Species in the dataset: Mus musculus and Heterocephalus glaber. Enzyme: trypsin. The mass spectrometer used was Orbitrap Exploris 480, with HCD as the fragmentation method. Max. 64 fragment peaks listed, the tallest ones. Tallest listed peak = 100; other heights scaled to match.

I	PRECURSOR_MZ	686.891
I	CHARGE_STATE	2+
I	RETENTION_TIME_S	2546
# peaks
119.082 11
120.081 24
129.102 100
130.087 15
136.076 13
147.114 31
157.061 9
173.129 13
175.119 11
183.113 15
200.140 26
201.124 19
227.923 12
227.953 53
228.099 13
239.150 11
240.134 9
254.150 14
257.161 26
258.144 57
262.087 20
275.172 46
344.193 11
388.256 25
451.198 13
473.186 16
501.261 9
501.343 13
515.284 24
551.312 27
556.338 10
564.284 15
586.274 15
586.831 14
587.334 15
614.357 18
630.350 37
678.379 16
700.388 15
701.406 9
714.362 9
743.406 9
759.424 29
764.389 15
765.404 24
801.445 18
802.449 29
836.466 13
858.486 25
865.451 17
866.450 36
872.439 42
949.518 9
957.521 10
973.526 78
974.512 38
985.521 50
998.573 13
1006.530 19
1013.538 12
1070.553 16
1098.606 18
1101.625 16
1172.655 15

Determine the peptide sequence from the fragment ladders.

The neutral mass of the precursor (m/z 686.891, 2+) is 1371.767 Da.

The y-ion series, read from the C-terminus, with a start of 19.018 (water plus a proton):
y1 147.114: +128.096 = K
y2 275.172: +128.058 = Q
y3 388.256: +113.084 = L/I
y4 501.343: +113.087 = L/I
y6 759.424: +258.081 = a gap consistent with E + E
y7 858.486: +99.062 = V
y8 973.526: +115.040 = D
y9 1101.625: +128.099 = K
y10 1172.655: +71.030 = A
Spacing between the final y ion and MH+: 200.12 = a gap (could be L/I + S, or T + V, in either order)

Reading from the N-terminal end, the b series starts at a proton (1.007):
b2 201.124: +200.117 = a gap (could be L/I + S, or T + V, in either order)
b 515.284: +314.160 = a gap (could be K + W, in either order)
b 614.357: +99.073 = V
b 872.439: +258.082 = a gap consistent with E + E
b 985.521: +113.082 = L/I
b 1098.606: +113.085 = L/I
From the final b ion to the whole peptide (MH+ minus water): 256.16 = a gap (could be K + Q, in either order)

Partial sequence: <gap 200.117>AKDV<gap 258.082>LLQK. L stands for leucine or isoleucine, which have the same mass.

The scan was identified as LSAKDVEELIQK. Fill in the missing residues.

200.117: LS, 200.116 by calculation
258.082: EE, 258.085 by calculation
Its calculated mass is 1371.761 Da, and the precursor gives 1371.767.

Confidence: 99%
Ion assignments: 147.114: y1; 275.172: y2; 388.256: y3; 501.343: y4; 759.424: y6; 858.486: y7; 973.526: y8; 1101.625: y9; 551.312: y9^2; 1172.655: y10; 586.831: y10^2; 630.350: y11^2; 201.124: b2; 515.284: b5; 614.357: b6; 872.439: b8; 985.521: b9; 1098.606: b10; 129.102: y1-H2O; 130.087: y1-NH3; 257.161: y2-H2O; 258.144: y2-NH3; 183.113: b2-H2O; 254.150: b3-H2O; 173.129: a2; 957.521: a9; 678.379: parent-NH3^2; 200.140: int(AK); 473.186: int(DVEE); 587.334: y10^2 iso1